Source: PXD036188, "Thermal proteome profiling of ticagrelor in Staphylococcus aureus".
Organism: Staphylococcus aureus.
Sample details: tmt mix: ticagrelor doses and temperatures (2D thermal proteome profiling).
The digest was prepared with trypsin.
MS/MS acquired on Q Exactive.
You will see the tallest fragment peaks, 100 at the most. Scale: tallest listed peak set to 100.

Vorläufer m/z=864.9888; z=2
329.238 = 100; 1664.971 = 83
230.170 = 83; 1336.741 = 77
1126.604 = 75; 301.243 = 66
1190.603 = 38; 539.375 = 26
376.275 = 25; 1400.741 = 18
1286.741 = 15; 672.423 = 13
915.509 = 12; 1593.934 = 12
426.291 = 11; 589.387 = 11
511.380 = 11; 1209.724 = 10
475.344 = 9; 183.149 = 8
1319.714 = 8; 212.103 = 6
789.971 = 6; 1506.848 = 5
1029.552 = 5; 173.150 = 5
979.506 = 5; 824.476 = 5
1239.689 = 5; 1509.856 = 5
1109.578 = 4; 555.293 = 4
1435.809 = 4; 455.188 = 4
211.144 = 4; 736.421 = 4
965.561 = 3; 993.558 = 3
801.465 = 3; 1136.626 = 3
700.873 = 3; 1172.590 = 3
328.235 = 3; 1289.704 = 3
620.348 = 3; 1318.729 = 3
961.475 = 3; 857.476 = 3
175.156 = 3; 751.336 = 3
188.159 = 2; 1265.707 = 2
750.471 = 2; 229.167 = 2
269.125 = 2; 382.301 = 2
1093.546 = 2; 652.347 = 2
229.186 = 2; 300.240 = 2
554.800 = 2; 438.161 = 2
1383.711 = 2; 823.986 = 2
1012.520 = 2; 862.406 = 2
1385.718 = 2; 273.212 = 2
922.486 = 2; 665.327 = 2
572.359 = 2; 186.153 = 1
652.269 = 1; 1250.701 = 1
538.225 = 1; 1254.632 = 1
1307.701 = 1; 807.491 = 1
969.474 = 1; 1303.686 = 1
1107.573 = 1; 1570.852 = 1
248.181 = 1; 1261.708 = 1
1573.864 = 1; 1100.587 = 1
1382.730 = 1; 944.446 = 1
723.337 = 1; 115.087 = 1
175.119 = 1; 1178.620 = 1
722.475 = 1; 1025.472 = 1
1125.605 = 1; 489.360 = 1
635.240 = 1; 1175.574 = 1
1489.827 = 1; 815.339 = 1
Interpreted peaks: 376.275 is y(1) | 475.344 is y(2) | 589.387 is y(3) | 736.421 is y(4) | 922.486 is y(6) | 979.506 is y(7) | 1093.546 is y(8) | 1190.603 is y(9) | 1303.686 is y(10) | 652.347 is y(10)++ | 1400.741 is y(11) | 700.873 is y(11)++ | 329.238 is b(1) | 426.291 is b(2) | 539.375 is b(3) | 750.471 is b(5) | 807.491 is b(6) | 993.558 is b(8) | 1254.632 is b(10) | 572.359 is y(3)-NH3 | 672.423 is y(4)-CH4SO | 801.465 is y(5)-CH4SO | 915.509 is y(7)-CH4SO | 1029.552 is y(8)-CH4SO | 1126.604 is y(9)-CH4SO | 1172.590 is y(9)-H2O | 1239.689 is y(10)-CH4SO | 620.348 is y(10)-CH4SO++ | 1336.741 is y(11)-CH4SO | 1382.730 is y(11)-H2O | 1383.711 is y(11)-NH3 | 1289.704 is b(11)-CH4SO | 301.243 is a(1) | 511.380 is a(3) | 722.475 is a(5) | 965.561 is a(8) | 269.125 is internal PNG | 455.188 is internal PNGGE | 230.170 is cleaved tag
Rank 1: [TMT6plex]-VPLPNGGEM[Oxidation]NVK[TMT6plex]
Probability: 99%
Close rivals: none in contention
Precursor error: -0.9 ppm; Backbone bonds with an ion: 10 of 11; Protein: Transcription elongation factor GreA (greA, P64283); Order not shown by the fragments: G7-E8